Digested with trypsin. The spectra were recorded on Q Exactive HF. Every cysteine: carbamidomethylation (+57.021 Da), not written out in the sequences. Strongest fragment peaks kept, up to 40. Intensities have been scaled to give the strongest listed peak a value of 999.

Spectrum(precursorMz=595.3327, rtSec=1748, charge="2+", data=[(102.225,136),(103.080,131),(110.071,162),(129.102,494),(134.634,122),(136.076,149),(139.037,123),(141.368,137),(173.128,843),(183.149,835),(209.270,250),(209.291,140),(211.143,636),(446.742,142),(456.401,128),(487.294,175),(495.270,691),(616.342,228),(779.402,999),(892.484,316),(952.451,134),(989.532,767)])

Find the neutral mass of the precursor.
The neutral mass is 1188.651 Da, from (m/z − 1.00728) × 2.

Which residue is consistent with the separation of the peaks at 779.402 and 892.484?
The gap comes to 113.082. The residue that fits is leucine or isoleucine (L/I), residue mass 113.084.

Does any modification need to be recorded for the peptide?
No.

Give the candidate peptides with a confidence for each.
TVPLYESPRK
How sure: almost certain, 99%
Lower-ranked matches: none in contention

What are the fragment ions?
129.102 y1-H2O+
136.076 Y immonium
173.128 a2+
183.149 PL-CO internal
211.143 PL internal
446.742 y7++
487.294 y4+
495.270 y8++
616.342 y5+
779.402 y6+
892.484 y7+
989.532 y8+

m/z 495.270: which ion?
The peak at m/z 495.270 belongs to y8++, i.e. the last 8 residues (PLYESPRK), charge 2+.

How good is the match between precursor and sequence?
We calculate m/z 595.3324, so the error is +0.5 ppm.

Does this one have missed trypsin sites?
Yes; the enzyme missed 1, after R9.

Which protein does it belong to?
DNA damage-binding protein 1 (DDB1, Q16531), residues 714 to 723.